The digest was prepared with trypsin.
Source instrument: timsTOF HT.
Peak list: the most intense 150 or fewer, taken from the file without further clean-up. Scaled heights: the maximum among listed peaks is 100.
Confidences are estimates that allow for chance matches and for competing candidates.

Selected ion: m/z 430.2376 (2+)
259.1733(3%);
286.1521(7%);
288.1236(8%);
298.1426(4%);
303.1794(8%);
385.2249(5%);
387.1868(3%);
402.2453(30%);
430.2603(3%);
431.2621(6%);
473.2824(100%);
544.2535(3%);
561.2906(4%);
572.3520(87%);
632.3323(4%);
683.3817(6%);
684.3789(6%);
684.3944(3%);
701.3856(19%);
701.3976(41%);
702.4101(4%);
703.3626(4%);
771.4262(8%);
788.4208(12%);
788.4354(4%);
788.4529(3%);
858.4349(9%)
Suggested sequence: ASEVAVQR (very strong, 99%)
Elemental formula: C35H62N12O13; Calculated monoisotopic mass: 858.4559 Da; Error: +5.5 ppm; Observed mass: 858.461 Da
Fragment annotation:
303.1794: y2
402.2453: y3
473.2824: y4
572.3520: y5
701.3976: y6
788.4208: y7
288.1236: b3
387.1868: b4
286.1521: y2-NH3
385.2249: y3-NH3
683.3817: y6-H2O